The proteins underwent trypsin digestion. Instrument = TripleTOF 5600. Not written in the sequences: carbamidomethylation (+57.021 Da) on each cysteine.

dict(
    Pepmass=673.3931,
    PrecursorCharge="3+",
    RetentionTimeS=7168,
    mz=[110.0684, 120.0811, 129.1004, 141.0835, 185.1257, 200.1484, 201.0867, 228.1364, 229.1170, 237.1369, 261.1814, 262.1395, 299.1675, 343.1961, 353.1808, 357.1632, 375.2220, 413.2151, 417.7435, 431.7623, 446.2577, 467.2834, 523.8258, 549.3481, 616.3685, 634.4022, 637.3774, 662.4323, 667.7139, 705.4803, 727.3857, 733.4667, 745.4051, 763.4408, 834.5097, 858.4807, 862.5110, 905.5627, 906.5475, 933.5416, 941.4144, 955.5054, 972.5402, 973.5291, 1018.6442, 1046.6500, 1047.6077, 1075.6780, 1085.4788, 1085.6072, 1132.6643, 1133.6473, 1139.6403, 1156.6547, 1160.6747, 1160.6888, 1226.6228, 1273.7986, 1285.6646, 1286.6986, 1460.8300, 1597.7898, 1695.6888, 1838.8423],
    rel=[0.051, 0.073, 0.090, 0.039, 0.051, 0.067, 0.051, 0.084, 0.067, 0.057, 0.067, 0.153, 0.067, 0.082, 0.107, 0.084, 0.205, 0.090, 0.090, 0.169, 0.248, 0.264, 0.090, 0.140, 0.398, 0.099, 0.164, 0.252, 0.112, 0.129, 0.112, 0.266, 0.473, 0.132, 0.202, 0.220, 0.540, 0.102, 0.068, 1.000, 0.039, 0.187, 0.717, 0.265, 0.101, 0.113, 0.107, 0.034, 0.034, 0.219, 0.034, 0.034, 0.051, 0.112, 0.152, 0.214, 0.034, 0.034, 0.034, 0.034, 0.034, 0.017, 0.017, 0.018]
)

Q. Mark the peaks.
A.
b9	933.54
y9	972.54
b8	862.51
y7	745.41
y6	616.37
b7	733.47
b9^2+	467.28
b6	662.43
y4	446.26
y8	858.48
y10	1085.61
y3	375.22
y9-NH3	955.51
b8^2+	431.76
b12^2+	637.38
y2	262.14
b11	1160.67
b5	549.35
b10	1046.65
y11	1156.65
precursor-NH3^3+	667.71
y7-H2O	727.39
PRPVLA internal	634.40
y1-H2O	129.10
b10^2+	523.83
LD internal	229.12
AIN internal	299.17
LA internal	185.13
AE internal	201.09
y11-NH3	1139.64

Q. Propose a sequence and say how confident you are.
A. VPRPVLAEAINIEGLALDK
Confidence in the match: secure, 99%

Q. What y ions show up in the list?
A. y2, y3, y4, y6, y7, y8, y9, y10 and y11.

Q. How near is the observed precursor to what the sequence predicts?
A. The error is +0.1 ppm, given a calculated m/z of 673.3930.

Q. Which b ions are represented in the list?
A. b5, b6, b7, b8, b9, b10, b11 and b12.

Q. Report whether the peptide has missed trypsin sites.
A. It has none.